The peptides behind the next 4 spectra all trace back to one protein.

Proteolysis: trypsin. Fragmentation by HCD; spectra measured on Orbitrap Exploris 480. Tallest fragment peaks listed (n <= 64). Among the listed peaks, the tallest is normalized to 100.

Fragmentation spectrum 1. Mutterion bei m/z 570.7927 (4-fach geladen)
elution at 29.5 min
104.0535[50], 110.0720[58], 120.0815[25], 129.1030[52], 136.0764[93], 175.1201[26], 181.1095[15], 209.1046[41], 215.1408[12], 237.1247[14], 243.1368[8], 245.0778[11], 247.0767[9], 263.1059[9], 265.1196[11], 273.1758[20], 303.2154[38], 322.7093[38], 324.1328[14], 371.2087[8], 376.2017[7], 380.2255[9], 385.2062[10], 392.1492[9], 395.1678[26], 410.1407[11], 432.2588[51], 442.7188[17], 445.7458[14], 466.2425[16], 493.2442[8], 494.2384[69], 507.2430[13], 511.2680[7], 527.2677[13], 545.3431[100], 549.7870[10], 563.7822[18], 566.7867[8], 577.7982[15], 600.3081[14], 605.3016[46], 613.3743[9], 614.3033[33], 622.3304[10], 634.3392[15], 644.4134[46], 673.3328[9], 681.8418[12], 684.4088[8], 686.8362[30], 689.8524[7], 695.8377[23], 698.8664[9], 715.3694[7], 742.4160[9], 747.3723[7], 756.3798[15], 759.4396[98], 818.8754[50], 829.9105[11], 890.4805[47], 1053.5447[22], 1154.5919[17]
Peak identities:
175.1201 → y1+ +R
303.2154 → y2+ +K
432.2588 → y3+ +E
545.3431 → y4+ +L
273.1758 → y4++
644.4134 → y5+ +V
322.7093 → y5++
759.4396 → y6+ +D
380.2255 → y6++
890.4805 → y7+ +M
445.7458 → y7++
1053.5447 → y8+ +Y
1154.5919 → y9+ +T
577.7982 → y9++
634.3392 → y10++ +L
698.8664 → y11++ +E
466.2425 → y11+++
756.3798 → y12++ +D
829.9105 → y13++ +F
209.1046 → b2+ +HA
324.1328 → b3+ +D
395.1678 → b4+ +A
494.2384 → b5+ +V
622.3304 → b6+ +K
385.2062 → b7++ +F
442.7188 → b8++ +D
507.2430 → b9++ +E
563.7822 → b10++ +L
614.3033 → b11++ +T
695.8377 → b12++ +Y
818.8754 → b14++ +MD
742.4160 → y6-NH3+
689.8524 → y11-H2O++
747.3723 → y12-H2O++
605.3016 → b6-NH3+
376.2017 → b7-H2O++
686.8362 → b12-H2O++
181.1095 → a2+
215.1408 → internal LT
237.1247 → internal TY-CO
243.1368 → internal EL
245.0778 → internal DE
247.0767 → internal MD
263.1059 → internal FD
265.1196 → internal TY
392.1492 → internal FDE
410.1407 → internal YMD
104.0535 → imm M
110.0720 → imm H
120.0815 → imm F
136.0764 → imm Y
Candidate peptides:
1. HADAVKFDELTYMDVLEKR	confident

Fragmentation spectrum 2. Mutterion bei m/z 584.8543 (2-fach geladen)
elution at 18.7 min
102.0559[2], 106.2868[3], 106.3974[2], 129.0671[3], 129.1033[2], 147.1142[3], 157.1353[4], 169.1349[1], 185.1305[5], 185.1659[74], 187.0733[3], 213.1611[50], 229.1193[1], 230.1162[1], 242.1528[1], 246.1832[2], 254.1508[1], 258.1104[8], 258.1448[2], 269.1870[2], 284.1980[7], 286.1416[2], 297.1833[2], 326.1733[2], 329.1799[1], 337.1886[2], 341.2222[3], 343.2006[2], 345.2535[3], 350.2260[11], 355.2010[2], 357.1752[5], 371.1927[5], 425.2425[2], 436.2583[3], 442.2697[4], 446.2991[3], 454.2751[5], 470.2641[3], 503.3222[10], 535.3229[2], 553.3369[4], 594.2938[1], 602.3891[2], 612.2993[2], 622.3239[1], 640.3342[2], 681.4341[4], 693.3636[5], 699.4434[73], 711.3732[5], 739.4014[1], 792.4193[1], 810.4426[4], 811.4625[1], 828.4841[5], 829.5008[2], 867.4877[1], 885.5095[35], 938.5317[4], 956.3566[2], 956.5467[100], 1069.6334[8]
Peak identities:
147.1142 → y1+ +K
246.1832 → y2+ +V
345.2535 → y3+ +V
446.2991 → y4+ +T
503.3222 → y5+ +G
602.3891 → y6+ +V
699.4434 → y7+ +P
350.2260 → y7++
828.4841 → y8+ +E
885.5095 → y9+ +G
956.5467 → y10+ +A
1069.6334 → y11+ +L
535.3229 → y11++
213.1611 → b2+ +VL
284.1980 → b3+ +A
341.2222 → b4+ +G
470.2641 → b5+ +E
129.1033 → y1-H2O+
681.4341 → y7-H2O+
811.4625 → y8-NH3+
938.5317 → y10-H2O+
185.1659 → a2+
442.2697 → a5+
129.0671 → internal AG
157.1353 → internal LA-CO
185.1305 → internal LA
187.0733 → internal GE
242.1528 → internal LAG
254.1508 → internal PVG
258.1104 → internal AGE
258.1448 → internal VGT
326.1733 → internal EPV
355.2010 → internal PVGT
371.1927 → internal LAGE
553.3369 → internal PVGTVV
102.0559 → imm E
Candidate peptides:
1. VLAGEPVGTVVK	confident

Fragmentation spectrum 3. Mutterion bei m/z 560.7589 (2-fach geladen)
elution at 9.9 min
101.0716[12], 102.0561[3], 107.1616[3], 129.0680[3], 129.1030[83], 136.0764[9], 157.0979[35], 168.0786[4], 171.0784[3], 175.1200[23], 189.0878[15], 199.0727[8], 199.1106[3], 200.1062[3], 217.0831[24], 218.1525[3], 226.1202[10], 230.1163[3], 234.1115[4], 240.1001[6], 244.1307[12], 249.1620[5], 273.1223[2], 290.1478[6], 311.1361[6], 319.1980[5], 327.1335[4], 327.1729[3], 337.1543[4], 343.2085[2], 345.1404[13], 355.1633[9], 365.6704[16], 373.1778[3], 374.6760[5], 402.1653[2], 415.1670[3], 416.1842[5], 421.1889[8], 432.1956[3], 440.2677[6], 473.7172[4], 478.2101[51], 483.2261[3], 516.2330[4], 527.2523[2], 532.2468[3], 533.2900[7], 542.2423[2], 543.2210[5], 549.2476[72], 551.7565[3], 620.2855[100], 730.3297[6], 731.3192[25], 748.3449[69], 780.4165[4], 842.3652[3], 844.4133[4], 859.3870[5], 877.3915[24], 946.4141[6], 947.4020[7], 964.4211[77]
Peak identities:
175.1200 → y1+ +R
290.1478 → y2+ +D
421.1889 → y3+ +M
478.2101 → y4+ +G
549.2476 → y5+ +A
620.2855 → y6+ +A
748.3449 → y7+ +Q
374.6760 → y7++
877.3915 → y8+ +E
964.4211 → y9+ +S
532.2468 → y10++ +V
157.0979 → b2+ +GV
244.1307 → b3+ +S
373.1778 → b4+ +E
273.1223 → y2-NH3+
730.3297 → y7-H2O+
731.3192 → y7-NH3+
365.6704 → y7-H2O++
946.4141 → y9-H2O+
947.4020 → y9-NH3+
226.1202 → b3-H2O+
355.1633 → b4-H2O+
483.2261 → b5-H2O+
129.1030 → a2+
551.7565 → p-H2O++
129.0680 → internal AG
189.0878 → internal SE-CO
199.0727 → internal SE-H2O
200.1062 → internal QA
217.0831 → internal SE
327.1335 → internal SEQ-H2O
345.1404 → internal SEQ
101.0716 → imm Q
102.0561 → imm E
Candidate peptides:
1. GVSEQAAGMDR	confident

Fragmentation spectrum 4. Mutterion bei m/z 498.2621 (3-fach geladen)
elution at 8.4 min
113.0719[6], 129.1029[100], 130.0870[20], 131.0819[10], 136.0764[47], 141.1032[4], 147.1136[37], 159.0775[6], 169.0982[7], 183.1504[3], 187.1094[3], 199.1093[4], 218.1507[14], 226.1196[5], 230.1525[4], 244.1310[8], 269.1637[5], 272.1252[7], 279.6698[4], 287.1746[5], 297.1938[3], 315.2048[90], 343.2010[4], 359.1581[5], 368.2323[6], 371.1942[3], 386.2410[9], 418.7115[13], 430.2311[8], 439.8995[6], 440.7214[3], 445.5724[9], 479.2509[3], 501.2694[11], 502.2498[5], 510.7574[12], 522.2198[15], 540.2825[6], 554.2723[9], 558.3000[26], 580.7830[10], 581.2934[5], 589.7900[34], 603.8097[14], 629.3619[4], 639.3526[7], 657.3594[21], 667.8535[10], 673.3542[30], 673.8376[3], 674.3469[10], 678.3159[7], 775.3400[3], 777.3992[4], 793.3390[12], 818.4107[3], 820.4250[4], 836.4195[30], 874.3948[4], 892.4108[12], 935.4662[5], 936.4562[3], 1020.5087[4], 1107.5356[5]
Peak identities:
147.1136 → y1+ +K
218.1507 → y2+ +A
315.2048 → y3+ +P
430.2311 → y4+ +D
279.6698 → y5++ +K
673.3542 → y6+ +D
836.4195 → y7+ +Y
418.7115 → y7++
1107.5356 → y10+ +DGV
554.2723 → y10++
603.8097 → y11++ +V
667.8535 → y12++ +K
445.5724 → y12+++
159.0775 → b2+ +GT
287.1746 → b3+ +K
386.2410 → b4+ +V
501.2694 → b5+ +D
657.3594 → b7+ +GV
820.4250 → b8+ +Y
589.7900 → b11++ +DKD
673.8376 → b13++ +PA
129.1029 → y1-H2O+
130.0870 → y1-NH3+
297.1938 → y3-H2O+
818.4107 → y7-H2O+
269.1637 → b3-H2O+
368.2323 → b4-H2O+
540.2825 → b6-H2O+
639.3526 → b7-H2O+
580.7830 → b11-H2O++
131.0819 → a2+
629.3619 → a7+
141.1032 → internal PA-CO
169.0982 → internal PA
230.1525 → internal TK
244.1310 → internal DK
272.1252 → internal VDG
343.2010 → internal KVD
359.1581 → internal DKD
371.1942 → internal VDGV
522.2198 → internal YDKD
136.0764 → imm Y
Candidate peptides:
1. GTKVDGVYDKDPAK	confident

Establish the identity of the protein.
Uridylate kinase (pyrH, A0A4P6HH07, Solidesulfovibrio carbinolicus).

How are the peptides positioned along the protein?
GVSEQAAGMDR (60-70), GTKVDGVYDKDPAK (161-174), HADAVKFDELTYMDVLEKR (175-193), VLAGEPVGTVVK (226-237).

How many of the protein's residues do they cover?
They cover 56 of 240 residues (23%).